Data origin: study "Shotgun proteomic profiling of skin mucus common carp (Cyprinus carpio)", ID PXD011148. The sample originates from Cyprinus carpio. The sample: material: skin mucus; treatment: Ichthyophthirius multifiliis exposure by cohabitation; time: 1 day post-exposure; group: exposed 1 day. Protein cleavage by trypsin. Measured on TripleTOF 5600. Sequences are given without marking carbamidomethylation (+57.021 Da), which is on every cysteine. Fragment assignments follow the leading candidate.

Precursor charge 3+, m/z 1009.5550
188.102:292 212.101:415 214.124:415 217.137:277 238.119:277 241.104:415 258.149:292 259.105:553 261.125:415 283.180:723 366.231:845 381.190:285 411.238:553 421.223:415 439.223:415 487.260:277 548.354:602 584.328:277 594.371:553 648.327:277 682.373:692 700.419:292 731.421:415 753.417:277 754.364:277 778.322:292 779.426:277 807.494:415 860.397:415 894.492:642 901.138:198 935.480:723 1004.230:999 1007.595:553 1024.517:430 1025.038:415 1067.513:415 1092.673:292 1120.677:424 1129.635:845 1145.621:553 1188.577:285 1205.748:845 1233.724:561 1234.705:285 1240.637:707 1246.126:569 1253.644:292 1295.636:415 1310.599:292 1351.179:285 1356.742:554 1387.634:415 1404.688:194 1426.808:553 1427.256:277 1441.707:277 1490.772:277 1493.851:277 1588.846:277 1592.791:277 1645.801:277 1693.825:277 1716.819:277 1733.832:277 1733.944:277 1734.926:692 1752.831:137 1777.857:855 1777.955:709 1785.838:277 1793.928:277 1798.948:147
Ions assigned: y4 at 548.354, y7 at 935.480, y14 at 1793.928, b6 at 594.371, b7 at 731.421, b8 at 894.492, b9 at 1007.595, b10 at 1120.677, b11 at 1233.724, b13 at 1493.851, y9-NH3 at 1188.577, a11 at 1205.748
Putative peptide: GRLPLGHYIIIPYINTNREEEFLLR
Certainty: strong
Mods: none
Formula: C140H220N38O37
Share of listed intensity explained: 20%
Bonds covered: 9 of 24
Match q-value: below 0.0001
Residues the ladder does not order: G1-G6, P12-Y13, I14-R18, F22-R25